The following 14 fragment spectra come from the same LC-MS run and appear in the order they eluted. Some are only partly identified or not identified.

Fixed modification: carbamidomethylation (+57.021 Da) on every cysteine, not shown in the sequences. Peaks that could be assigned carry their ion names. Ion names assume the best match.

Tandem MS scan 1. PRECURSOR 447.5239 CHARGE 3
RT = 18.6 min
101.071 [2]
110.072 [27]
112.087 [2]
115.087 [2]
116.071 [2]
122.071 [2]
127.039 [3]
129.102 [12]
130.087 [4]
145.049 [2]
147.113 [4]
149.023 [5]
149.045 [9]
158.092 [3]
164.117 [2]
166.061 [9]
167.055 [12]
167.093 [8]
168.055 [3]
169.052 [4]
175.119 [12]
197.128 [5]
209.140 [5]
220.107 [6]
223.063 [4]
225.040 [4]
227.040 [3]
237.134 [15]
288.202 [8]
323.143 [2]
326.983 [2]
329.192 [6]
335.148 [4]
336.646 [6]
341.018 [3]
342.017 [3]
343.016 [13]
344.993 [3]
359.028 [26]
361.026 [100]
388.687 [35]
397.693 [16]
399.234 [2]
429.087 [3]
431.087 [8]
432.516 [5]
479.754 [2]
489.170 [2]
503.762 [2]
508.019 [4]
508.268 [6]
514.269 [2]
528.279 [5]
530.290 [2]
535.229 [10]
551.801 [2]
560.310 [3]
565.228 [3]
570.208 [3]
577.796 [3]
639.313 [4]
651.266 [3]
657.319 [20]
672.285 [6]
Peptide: unassigned
Observed mass: 1339.550 Da

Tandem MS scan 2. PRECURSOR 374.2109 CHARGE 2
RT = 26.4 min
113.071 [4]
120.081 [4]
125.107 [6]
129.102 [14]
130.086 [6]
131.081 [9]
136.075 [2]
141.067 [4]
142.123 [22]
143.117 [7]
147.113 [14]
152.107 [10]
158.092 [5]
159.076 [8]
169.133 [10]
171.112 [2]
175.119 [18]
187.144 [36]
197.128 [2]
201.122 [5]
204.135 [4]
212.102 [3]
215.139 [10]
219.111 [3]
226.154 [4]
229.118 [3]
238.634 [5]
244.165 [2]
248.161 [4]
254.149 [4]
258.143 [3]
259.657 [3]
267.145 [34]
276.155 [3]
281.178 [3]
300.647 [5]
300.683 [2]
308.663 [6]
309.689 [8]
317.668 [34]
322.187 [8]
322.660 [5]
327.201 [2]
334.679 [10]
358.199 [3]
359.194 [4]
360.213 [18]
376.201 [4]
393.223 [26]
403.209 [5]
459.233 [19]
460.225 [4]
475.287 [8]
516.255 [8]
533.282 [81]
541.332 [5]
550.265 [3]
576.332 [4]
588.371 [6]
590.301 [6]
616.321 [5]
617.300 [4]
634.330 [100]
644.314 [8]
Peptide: no peptide assigned
Observed mass: 746.407 Da

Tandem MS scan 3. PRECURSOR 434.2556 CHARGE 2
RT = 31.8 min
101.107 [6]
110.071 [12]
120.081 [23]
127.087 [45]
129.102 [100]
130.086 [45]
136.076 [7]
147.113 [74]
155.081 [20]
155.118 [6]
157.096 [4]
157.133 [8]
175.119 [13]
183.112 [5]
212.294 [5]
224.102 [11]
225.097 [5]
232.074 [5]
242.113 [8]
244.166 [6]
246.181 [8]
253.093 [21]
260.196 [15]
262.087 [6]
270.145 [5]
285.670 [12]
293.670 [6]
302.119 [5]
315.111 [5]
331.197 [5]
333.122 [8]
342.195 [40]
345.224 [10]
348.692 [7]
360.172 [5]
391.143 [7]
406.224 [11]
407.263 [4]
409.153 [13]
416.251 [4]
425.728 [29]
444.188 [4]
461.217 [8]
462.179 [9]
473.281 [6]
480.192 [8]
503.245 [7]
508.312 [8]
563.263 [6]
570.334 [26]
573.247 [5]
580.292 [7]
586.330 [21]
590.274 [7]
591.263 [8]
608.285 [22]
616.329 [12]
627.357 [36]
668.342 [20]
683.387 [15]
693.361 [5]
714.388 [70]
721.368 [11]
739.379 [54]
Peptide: none found
Observed mass: 866.497 Da
Several fragments fit a peptide of similar m/z: GPSGPQGIR (2+), giving b2 155.081 | y1 175.119 | b3 242.113 | y3 345.224 | y4 473.281 | y5 570.334 | y6 627.357 | y7 714.388

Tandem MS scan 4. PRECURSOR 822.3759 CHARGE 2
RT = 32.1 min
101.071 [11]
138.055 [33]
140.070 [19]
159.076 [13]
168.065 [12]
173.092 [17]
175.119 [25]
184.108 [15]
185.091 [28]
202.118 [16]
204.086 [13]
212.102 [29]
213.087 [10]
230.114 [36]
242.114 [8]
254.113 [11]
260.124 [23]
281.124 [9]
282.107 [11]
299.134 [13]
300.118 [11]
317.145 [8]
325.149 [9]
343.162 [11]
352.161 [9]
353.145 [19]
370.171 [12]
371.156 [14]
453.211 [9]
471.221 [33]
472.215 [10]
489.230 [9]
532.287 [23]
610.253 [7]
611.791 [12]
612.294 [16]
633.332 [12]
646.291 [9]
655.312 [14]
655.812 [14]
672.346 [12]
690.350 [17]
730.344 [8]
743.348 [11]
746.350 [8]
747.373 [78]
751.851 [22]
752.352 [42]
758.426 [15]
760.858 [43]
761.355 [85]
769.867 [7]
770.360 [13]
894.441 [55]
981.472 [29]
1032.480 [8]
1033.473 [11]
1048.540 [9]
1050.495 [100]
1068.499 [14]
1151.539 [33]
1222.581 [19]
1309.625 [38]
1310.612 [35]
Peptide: unidentified
Observed mass: 1642.737 Da

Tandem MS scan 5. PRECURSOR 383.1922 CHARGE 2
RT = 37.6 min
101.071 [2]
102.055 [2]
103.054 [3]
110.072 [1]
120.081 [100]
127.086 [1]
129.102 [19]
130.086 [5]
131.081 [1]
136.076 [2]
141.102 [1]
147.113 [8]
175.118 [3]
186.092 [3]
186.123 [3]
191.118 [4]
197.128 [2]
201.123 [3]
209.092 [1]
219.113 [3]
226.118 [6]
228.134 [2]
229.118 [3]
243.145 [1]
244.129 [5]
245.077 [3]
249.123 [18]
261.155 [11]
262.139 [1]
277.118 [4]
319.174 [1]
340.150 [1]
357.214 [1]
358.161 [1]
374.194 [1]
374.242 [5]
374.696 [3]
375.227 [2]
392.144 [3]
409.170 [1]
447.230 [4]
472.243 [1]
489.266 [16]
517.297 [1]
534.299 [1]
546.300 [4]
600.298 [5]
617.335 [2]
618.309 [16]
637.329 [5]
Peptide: unassigned
Observed mass: 764.370 Da

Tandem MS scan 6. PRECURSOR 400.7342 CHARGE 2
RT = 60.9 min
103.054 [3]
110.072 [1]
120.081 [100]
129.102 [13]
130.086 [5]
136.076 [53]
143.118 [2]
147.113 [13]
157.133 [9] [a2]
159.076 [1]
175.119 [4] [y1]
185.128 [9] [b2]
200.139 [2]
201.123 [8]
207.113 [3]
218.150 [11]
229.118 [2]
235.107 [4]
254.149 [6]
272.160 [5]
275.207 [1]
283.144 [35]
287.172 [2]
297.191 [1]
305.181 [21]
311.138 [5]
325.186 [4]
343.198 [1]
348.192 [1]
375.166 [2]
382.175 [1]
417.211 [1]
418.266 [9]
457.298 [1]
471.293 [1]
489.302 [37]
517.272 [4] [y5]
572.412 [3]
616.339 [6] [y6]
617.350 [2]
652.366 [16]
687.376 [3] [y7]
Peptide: LAVDGIGR
Confidence in the match: 0.35
Other contenders: something else (0.65)
Observed mass: 799.454 Da
Probable second peptide in the scan: FYALSAK (2+), giving y1 147.113 | y2 218.150 | y3 305.181 | b2 311.138 | b3 382.175 | y4 418.266 | y5 489.302 | y6 652.366

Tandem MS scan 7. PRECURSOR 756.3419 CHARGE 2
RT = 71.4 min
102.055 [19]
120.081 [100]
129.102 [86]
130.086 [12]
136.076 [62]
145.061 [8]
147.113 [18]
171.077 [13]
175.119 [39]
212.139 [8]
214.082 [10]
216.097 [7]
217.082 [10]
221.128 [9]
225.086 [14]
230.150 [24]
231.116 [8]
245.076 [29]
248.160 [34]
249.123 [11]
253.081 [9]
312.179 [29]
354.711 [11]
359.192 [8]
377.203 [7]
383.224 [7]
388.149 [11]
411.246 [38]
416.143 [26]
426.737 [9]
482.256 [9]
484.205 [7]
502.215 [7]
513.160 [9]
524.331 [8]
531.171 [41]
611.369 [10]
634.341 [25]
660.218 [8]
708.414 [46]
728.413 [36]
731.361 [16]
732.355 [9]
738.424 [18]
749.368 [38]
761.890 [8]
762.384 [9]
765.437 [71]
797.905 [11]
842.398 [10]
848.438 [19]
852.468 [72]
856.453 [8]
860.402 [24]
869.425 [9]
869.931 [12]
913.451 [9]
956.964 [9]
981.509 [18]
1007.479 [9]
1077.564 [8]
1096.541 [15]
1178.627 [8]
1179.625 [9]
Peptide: unassigned
Observed mass: 1510.669 Da

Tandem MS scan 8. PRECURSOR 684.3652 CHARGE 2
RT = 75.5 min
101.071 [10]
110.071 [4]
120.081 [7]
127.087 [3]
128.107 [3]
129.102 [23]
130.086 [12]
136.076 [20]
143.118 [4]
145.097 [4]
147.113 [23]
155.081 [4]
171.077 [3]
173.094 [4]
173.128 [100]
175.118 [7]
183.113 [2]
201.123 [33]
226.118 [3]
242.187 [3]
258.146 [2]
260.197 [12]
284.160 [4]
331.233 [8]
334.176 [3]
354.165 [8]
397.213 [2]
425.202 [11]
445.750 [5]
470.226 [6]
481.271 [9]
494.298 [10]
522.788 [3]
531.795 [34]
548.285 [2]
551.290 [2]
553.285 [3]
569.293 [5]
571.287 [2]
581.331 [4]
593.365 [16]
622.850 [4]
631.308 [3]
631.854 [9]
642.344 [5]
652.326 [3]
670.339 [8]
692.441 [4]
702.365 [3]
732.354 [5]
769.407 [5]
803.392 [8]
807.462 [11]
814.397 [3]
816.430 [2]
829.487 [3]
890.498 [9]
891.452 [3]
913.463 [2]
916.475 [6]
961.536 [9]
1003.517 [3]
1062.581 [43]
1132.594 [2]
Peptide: no reliable match
Observed mass: 1366.716 Da

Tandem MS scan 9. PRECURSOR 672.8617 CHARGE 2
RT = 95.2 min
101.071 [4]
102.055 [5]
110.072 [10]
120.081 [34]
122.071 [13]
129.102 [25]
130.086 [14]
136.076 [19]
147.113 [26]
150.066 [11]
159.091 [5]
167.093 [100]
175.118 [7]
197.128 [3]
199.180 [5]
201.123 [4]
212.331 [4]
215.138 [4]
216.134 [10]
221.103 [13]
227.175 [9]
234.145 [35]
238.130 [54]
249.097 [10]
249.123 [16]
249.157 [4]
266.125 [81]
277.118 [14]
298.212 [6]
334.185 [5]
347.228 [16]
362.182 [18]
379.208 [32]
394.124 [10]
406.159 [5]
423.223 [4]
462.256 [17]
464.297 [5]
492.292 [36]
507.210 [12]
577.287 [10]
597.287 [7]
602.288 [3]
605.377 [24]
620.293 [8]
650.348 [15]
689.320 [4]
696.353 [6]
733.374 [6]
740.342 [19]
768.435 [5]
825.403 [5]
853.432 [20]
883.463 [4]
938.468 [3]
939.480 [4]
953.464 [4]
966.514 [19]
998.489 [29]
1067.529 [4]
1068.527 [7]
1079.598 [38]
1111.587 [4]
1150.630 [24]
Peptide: no confident match
Observed mass: 1343.709 Da
Several fragments fit a peptide of similar m/z: FEELEVSSFEK (2+), giving y1 147.113 | b2 277.118 | b3 406.159 | y3 423.223 | y5 597.287 | y6 696.353 | y7 825.403 | y9 1067.529

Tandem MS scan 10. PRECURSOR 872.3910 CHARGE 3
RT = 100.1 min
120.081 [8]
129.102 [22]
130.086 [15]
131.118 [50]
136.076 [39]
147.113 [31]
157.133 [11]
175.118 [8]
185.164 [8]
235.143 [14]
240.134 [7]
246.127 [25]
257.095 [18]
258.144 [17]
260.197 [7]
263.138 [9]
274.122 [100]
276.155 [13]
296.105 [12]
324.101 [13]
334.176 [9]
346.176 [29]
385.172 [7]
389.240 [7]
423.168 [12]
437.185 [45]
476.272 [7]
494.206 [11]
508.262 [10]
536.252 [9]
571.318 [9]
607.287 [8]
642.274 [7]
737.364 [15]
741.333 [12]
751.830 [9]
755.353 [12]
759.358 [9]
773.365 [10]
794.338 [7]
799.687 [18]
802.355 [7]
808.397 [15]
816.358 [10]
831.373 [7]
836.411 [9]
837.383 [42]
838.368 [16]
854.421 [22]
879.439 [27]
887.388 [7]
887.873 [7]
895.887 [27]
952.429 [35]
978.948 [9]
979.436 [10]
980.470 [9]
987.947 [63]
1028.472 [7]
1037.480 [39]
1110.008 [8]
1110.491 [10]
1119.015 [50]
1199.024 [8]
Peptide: no peptide assigned
Observed mass: 2614.151 Da

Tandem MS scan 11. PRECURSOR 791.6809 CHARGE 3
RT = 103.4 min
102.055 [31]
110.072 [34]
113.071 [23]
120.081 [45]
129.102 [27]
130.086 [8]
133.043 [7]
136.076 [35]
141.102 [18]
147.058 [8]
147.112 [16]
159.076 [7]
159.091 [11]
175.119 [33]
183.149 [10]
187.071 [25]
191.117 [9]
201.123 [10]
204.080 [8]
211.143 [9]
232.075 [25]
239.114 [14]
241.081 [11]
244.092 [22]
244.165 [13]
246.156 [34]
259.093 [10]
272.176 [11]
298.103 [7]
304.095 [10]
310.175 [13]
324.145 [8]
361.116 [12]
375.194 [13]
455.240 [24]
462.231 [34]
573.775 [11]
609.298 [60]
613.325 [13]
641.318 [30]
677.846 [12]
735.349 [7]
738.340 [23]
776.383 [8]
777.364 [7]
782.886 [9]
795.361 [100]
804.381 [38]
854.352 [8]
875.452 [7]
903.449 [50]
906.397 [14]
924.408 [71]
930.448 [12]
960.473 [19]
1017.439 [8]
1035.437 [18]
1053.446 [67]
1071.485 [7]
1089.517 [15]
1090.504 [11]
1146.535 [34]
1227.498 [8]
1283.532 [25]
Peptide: no reliable match
Observed mass: 2372.021 Da

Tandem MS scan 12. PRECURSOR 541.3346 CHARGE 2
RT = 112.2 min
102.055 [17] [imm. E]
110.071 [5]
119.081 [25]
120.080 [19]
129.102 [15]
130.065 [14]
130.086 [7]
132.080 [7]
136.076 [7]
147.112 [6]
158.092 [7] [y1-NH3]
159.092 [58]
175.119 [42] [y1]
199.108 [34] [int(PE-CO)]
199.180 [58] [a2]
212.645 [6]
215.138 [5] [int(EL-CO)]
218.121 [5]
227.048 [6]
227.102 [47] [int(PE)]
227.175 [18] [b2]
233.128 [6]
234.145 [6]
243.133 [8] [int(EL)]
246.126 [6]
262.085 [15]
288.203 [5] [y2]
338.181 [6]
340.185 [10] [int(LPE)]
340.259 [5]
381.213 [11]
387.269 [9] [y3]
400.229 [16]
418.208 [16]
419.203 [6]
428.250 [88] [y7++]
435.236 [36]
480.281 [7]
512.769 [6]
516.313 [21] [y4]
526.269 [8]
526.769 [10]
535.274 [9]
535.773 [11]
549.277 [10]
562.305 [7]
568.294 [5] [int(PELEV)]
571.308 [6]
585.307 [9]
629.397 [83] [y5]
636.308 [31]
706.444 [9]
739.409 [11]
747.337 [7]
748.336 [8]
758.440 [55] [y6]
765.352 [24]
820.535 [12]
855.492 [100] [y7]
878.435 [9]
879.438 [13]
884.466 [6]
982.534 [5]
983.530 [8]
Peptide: LLPELEVLR
Confidence in the match: 0.99
Chemical formula: C50H88N12O14 | Precursor mass error: +0.3 ppm | Protein match: Envoplakin (Evpl, Q9D952) | Observed mass: 1080.655 Da | Order taken from the database: none
Probable second peptide in the scan: RKDPELWGSVLLESNPYR (4+), giving y2 338.181 | b3 400.229 | y3 435.236 | y4 549.277 | y5 636.308 | b6 739.409 | y6 765.352 | y7 878.435

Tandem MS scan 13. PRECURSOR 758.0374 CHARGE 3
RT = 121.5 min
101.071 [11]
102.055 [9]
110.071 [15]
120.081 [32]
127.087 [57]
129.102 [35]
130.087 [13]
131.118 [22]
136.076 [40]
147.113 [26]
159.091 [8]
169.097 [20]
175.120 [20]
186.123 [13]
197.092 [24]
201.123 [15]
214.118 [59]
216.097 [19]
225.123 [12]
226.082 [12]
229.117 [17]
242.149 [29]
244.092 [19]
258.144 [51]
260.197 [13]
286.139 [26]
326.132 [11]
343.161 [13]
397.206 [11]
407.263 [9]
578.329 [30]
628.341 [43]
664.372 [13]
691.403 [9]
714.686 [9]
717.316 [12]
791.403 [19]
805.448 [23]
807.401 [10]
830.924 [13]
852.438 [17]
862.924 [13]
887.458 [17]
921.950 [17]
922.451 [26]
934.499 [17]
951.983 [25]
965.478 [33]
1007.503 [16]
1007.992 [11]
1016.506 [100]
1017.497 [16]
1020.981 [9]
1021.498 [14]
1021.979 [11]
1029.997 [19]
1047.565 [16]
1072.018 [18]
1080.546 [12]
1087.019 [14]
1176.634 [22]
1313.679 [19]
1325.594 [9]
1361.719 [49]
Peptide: no peptide assigned
Observed mass: 2271.090 Da

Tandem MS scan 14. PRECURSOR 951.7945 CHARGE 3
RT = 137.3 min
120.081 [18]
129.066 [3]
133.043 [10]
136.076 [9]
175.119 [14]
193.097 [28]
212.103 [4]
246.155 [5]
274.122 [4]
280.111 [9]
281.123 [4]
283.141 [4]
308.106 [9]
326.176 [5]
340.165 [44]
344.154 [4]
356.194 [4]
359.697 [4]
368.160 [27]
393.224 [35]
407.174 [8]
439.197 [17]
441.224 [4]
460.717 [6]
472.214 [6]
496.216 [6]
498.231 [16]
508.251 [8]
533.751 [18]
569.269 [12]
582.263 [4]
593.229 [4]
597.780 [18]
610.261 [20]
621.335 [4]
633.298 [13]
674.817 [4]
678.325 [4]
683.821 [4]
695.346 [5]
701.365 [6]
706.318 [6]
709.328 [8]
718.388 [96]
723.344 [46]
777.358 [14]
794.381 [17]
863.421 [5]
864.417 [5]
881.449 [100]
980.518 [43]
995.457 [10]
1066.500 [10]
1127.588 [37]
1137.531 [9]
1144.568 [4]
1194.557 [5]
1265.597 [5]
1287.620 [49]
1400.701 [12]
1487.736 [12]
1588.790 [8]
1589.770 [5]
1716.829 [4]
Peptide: unidentified
Observed mass: 2852.362 Da

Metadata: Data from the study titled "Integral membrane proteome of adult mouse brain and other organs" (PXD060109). The sample was sourced from Mus musculus. The sample: genotype: wild type; material: bladder; extract: integral membrane fraction (carbonate-extracted); time: adult. Enzymatic digestion was performed using trypsin.